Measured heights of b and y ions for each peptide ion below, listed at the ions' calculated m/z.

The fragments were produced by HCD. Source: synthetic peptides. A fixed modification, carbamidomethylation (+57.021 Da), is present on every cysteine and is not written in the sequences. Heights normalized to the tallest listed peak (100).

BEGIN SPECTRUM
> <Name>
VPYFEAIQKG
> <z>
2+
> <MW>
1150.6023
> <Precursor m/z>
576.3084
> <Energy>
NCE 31
[526.774, 100] = y(9)²⁺;
[792.425, 45] = y(7);
[955.488, 39] = y(8);
[204.134, 25] = y(2);
[197.128, 20] = b(2);
[645.357, 19] = y(6);
[516.314, 13] = y(5);
[1052.541, 13] = y(9);
[332.193, 12] = y(3);
[707.340, 12] = b(6);
[360.192, 6] = b(3);
[445.277, 6] = y(4);
[820.424, 6] = b(7);
[636.303, 3] = b(5);
[948.483, 3] = b(8);
[478.248, 2] = y(8)²⁺;
[507.260, 2] = b(4)
END SPECTRUM

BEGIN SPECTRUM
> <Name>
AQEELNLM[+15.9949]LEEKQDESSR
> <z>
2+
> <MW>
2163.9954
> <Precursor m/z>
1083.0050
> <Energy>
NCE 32
[200.103, 100] = b(2);
[478.226, 91] = y(4);
[978.449, 91] = y(8);
[849.406, 82] = y(7);
[1220.575, 82] = y(10);
[458.188, 73] = b(4);
[721.311, 73] = y(6);
[1107.491, 73] = y(9);
[349.183, 55] = y(3);
[593.253, 55] = y(5);
[329.146, 45] = b(3);
[1367.611, 45] = y(11);
[571.272, 18] = b(5);
[685.315, 18] = b(6);
[797.872, 18] = y(13)²⁺;
[983.457, 18] = y(16)²⁺;
[175.119, 9] = y(1);
[1047.486, 9] = y(17)²⁺
END SPECTRUM

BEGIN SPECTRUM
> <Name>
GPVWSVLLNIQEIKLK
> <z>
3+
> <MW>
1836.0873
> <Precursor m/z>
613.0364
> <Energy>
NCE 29
[792.480, 100] = y(13)²⁺;
[699.440, 63] = y(12)²⁺;
[155.081, 51] = b(2);
[842.014, 27] = y(14)²⁺;
[254.150, 24] = b(3);
[758.477, 22] = y(6);
[985.604, 22] = y(8);
[606.390, 17] = y(10)²⁺;
[655.924, 15] = y(11)²⁺;
[1098.688, 15] = y(9);
[630.419, 12] = y(5);
[440.229, 11] = b(4);
[871.561, 11] = y(7);
[1211.772, 10] = y(10);
[388.292, 9] = y(3);
[260.197, 8] = y(2);
[549.848, 7] = y(9)²⁺;
[739.414, 7] = b(7);
[147.113, 6] = y(1);
[501.376, 6] = y(4);
[966.541, 6] = b(9);
[493.306, 5] = y(8)²⁺;
[436.284, 4] = y(7)²⁺;
[626.330, 4] = b(6);
[852.498, 4] = b(8);
[1397.873, 4] = y(12);
[527.261, 3] = b(5);
[379.742, 2] = y(6)²⁺;
[1310.841, 2] = y(11)
END SPECTRUM

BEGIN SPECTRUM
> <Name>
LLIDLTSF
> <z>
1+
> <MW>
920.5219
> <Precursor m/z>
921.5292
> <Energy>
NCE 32
[455.286, 100] = b(4);
[227.175, 81] = b(2);
[253.118, 16] = y(2);
[340.259, 13] = b(3);
[354.166, 10] = y(3);
[568.370, 8] = b(5);
[669.418, 7] = b(6);
[166.086, 3] = y(1);
[467.250, 2] = y(4);
[756.450, 2] = b(7)
END SPECTRUM

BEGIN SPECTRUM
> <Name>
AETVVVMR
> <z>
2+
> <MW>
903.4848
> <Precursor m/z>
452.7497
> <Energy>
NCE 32
[504.296, 100] = y(4);
[704.412, 76] = y(6);
[175.119, 56] = y(1);
[201.087, 49] = b(2);
[405.228, 39] = y(3);
[603.365, 36] = y(5);
[302.135, 15] = b(3);
[306.159, 13] = y(2);
[833.455, 4] = y(7);
[252.652, 3] = y(4)²⁺
END SPECTRUM

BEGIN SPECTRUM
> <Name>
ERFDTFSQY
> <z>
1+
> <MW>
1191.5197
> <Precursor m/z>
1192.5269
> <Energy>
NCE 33
[548.246, 100] = b(4);
[1063.484, 27] = y(8);
[1011.453, 22] = b(8);
[286.151, 17] = b(2);
[649.294, 8] = b(5);
[883.394, 8] = b(7);
[433.219, 6] = b(3);
[796.362, 5] = b(6);
[310.140, 4] = y(2);
[397.172, 4] = y(3);
[544.240, 2] = y(4)
END SPECTRUM